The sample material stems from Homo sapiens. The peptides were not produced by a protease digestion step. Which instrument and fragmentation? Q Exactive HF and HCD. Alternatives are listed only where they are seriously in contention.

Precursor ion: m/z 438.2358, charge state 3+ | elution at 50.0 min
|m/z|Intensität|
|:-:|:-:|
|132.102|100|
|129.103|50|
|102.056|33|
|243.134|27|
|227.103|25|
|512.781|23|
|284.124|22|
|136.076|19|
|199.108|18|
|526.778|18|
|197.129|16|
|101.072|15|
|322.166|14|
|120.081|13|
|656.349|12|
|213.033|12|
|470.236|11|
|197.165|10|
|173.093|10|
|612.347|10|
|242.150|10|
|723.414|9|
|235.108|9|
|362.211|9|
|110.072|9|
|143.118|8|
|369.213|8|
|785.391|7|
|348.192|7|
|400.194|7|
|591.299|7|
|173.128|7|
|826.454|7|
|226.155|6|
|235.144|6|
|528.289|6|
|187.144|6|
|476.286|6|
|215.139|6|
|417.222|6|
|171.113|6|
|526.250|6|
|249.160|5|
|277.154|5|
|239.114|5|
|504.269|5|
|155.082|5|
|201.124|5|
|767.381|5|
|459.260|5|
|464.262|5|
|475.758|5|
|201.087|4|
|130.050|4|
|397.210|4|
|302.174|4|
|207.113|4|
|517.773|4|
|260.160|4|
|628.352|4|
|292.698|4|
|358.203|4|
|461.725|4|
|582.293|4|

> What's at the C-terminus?
The residue is leucine or isoleucine (L/I).

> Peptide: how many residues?
11 residues in total.

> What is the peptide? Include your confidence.
1) RENKQPEGLEL, probability 0.99

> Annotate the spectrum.
101.072 -> imm Q, 102.056 -> imm E, 132.102 -> y1, 243.134 -> y2-H2O, 284.124 -> PEG internal, 397.210 -> PEGL internal, 400.194 -> b3, 461.725 -> b8-NH3^2, 470.236 -> b8^2, 517.773 -> b9-H2O^2, 526.250 -> PEGLE internal, 526.778 -> b9^2, 528.289 -> b4, 582.293 -> b10-H2O^2, 591.299 -> b10^2, 628.352 -> a5, 656.349 -> b5

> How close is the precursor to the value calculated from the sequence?
Calculation gives m/z 438.2334, hence an error of +5.5 ppm.

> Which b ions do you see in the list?
b3, b4, b5, b8, b9 and b10.

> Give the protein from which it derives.
Caspase activity and apoptosis inhibitor 1 (CAAP1, Q9H8G2), residues 234 to 244.

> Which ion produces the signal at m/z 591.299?
The identity of the m/z 591.299 peak is b10^2: the first 10 residues (RENKQPEGLE), charge 2+.